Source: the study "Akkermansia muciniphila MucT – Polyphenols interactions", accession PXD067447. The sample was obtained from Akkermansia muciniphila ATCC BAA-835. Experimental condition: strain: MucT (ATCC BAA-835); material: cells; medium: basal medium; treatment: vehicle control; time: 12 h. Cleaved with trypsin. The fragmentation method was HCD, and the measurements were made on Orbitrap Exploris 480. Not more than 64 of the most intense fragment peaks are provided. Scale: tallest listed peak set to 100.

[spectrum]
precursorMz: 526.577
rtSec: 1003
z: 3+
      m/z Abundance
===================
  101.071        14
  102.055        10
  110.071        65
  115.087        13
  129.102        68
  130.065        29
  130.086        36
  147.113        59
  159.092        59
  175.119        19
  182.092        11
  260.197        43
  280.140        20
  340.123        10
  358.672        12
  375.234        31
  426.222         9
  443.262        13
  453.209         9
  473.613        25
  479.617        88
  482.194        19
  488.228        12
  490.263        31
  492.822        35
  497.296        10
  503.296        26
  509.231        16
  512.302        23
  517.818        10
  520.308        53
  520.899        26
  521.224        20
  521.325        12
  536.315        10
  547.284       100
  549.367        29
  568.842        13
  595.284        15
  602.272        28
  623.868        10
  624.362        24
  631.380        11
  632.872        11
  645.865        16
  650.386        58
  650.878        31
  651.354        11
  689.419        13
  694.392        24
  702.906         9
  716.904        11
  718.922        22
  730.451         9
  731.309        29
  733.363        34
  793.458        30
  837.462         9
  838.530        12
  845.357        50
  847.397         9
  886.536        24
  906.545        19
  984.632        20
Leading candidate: MRAENENWGDTVR (confident, 99%)
PTMs: none; Formula: C64H100N22O23S; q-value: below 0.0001; Precursor neutral mass: 1576.709 Da
Labelled peaks:
  175.119 y1
  375.234 y3
  490.263 y4
  547.284 y5
  733.363 y6
  488.228 b4
  602.272 b5
  731.309 b6
  845.357 b7
  358.672 y6-NH3++
  520.899 p-NH3+++
  102.055 Imm-E
  159.092 Imm-W